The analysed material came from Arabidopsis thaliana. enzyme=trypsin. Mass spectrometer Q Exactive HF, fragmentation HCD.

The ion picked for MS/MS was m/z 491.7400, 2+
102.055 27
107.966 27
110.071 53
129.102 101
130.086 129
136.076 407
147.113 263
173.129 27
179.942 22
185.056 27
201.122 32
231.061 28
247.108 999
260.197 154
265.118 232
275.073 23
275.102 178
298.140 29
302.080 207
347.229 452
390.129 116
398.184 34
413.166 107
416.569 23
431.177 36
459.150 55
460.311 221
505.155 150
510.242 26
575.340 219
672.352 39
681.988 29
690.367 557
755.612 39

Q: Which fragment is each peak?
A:
ion	m/z
y6	690.37
y3	347.23
Imm-Y	136.08
y1	147.11
a2	265.12
y4	460.31
y5	575.34
b2-18	275.10
y2	260.20
b4-18	505.16
y1-17	130.09
b3-18	390.13
y1-18	129.10
y6-18	672.35
int(DDLS)	431.18
int(LS)	201.12
int(DD)	231.06
a1	102.06
int(LS-28)	173.13

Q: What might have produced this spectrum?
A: {"EYDDLSLK": "confident, 99%"}

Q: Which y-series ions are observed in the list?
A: y1, y2, y3, y4, y5 and y6.

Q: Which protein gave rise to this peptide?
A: DNA repair protein RAD50 (RAD50, Q9SL02), residues 594 to 601 (not unique: other genes encoding it, 2).

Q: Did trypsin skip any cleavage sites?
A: No missed sites.